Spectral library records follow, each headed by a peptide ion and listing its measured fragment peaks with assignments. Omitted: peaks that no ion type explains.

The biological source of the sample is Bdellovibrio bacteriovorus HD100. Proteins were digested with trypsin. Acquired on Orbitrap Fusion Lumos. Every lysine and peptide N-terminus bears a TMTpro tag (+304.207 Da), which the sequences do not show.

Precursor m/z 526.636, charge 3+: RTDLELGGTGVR
175.119 32 y1
231.162 4 b1^2
257.161 5 y2-NH3
281.686 3 b2^2
305.214 4 intact tag
314.182 6 y3-NH3
331.209 5 y3
339.199 100 b3^2
395.741 5 b4^2
415.230 3 y4-NH3
432.257 4 y4
460.262 22 b5^2
489.278 12 y5
520.634 10 precursor-H2O^3
545.313 7 b7^2
546.299 62 y6
573.825 14 b8^2
615.346 8 b9-H2O^2
624.350 11 b9^2
643.855 12 b10-H2O^2
652.860 42 b10^2
659.384 52 y7
660.364 35 b3-NH3
788.427 20 y8
884.483 3 y9-NH3
891.526 3 a5
901.510 57 y9
919.520 4 b5
999.514 3 y10-NH3
1016.537 10 y10
1117.585 28 y11
1304.716 4 b10
Probability correct: 0.99